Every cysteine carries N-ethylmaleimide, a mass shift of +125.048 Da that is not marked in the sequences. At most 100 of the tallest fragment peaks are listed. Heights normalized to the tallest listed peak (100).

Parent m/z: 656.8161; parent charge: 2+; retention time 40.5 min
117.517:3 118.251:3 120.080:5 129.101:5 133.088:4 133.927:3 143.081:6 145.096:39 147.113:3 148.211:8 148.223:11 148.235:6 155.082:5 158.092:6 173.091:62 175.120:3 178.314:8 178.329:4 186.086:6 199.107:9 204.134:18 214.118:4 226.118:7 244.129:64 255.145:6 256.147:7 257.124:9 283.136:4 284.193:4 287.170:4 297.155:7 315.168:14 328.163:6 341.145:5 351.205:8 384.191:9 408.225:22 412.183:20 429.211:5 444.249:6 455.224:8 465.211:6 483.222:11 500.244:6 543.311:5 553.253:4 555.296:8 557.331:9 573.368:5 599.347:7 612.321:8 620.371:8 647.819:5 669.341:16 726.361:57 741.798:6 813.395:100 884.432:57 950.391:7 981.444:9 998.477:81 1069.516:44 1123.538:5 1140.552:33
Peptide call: TAAANASGGGFGFGK [0.99]
Modifications: none
Error: -2.4 ppm
Backbone bonds with an ion: 13 of 14
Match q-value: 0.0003
Order taken from the database: T1-A2
Ions assigned: {"147.113": "y1", "204.134": "y2", "351.205": "y3", "408.225": "y4", "555.296": "y5", "612.321": "y6", "669.341": "y7", "726.361": "y8", "813.395": "y9", "884.432": "y10", "998.477": "y11", "1069.516": "y12", "1140.552": "y13", "173.091": "b2", "244.129": "b3", "315.168": "b4", "429.211": "b5", "500.244": "b6", "129.101": "y1-H2O", "981.444": "y11-NH3", "1123.538": "y13-NH3", "155.082": "b2-H2O", "226.118": "b3-H2O", "297.155": "b4-H2O", "412.183": "b5-NH3", "483.222": "b6-NH3", "145.096": "a2", "647.819": "precursor-H2O²⁺", "143.081": "int. AA", "214.118": "int. AAA", "257.124": "int. AAN", "328.163": "int. AAAN", "120.080": "immonium F"}

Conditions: Species listed for the study: Yarrowia lipolytica and Rhodotorula toruloides. Proteins were proteolysed with trypsin. Method used for fragmentation: HCD.